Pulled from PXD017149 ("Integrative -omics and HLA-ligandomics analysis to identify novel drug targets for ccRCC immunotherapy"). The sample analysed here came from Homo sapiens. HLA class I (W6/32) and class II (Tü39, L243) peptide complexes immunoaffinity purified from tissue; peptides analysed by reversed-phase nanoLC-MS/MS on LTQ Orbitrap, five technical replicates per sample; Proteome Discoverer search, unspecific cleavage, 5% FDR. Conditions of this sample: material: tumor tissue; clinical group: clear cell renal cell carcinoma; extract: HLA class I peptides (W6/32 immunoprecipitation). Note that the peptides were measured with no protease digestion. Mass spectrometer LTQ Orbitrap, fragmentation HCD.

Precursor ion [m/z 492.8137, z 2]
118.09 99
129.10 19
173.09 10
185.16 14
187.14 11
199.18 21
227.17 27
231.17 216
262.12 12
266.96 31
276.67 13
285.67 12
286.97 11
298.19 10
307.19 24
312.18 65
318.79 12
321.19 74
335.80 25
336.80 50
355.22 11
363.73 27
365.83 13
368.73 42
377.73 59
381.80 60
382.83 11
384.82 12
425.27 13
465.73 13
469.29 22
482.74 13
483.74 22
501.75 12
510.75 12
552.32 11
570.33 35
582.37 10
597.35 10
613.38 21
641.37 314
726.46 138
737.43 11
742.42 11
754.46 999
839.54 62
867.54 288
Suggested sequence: ARLQTALLV (prob. 0.98)
PTMs: none; Molecular formula: C44H81N13O12; Precursor error: +0.1 ppm; Bond coverage: 5 of 8; Protein: Spectrin beta chain, non-erythrocytic 5 (SPTBN5, Q9NRC6); Species: Homo sapiens; Neutral mass: 983.613 Da
Assigned peaks: y1 at 118.09; int TA at 173.09; int LL-CO at 199.18; int LL at 227.17; y2 at 231.17; b5-H2O^2 at 276.67; b5^2 at 285.67; b6-H2O^2 at 312.18; b6^2 at 321.19; b7-H2O^2 at 368.73; b7^2 at 377.73; b8-H2O^2 at 425.27; b4 at 469.29; b5-H2O at 552.32; b5 at 570.33; a6 at 613.38; b6 at 641.37; a7 at 726.46; b7-NH3 at 737.43; b7 at 754.46; a8 at 839.54; b8 at 867.54